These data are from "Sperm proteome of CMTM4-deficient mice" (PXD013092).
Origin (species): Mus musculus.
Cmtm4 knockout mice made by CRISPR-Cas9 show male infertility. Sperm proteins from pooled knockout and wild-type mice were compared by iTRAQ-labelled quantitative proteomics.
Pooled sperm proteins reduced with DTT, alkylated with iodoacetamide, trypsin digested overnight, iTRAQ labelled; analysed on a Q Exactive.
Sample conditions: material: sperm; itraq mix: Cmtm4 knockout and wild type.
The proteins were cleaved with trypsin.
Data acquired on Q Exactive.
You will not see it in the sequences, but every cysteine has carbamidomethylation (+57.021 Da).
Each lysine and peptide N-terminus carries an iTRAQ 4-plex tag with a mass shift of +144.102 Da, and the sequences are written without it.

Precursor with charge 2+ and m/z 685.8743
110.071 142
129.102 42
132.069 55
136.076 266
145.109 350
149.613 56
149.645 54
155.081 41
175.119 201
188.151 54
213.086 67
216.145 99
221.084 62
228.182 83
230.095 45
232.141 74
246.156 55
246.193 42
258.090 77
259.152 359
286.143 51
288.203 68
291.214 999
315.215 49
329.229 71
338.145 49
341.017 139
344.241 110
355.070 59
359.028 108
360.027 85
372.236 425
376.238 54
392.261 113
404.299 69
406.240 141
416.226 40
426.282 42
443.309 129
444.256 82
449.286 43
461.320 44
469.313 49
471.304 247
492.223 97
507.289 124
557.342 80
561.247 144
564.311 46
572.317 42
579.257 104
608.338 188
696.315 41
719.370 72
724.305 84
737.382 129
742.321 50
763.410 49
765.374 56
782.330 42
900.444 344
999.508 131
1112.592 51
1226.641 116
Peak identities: 291.214 (y1 +K), 406.240 (y2 +D), 507.289 (y3 +T), 608.338 (y4 +T), 737.382 (y5 +E), 900.444 (y6 +Y), 999.508 (y7 +V), 1112.592 (y8 +L), 259.152 (b1 +N), 372.236 (b2 +L), 471.304 (b3 +V), 763.410 (b5 +YE), 719.370 (y5-18), 344.241 (a2), 443.309 (a3), 136.076 (Y immonium), 145.109 (intact tag)
Rank 1: NLVYETTDK (prob. 99%)
Modifications: only the fixed ones
Monoisotopic mass: 1369.7333 Da
Bond coverage: 8 of 8
Neutral mass: 1369.734 Da
Cleavage: one end was not made by the enzyme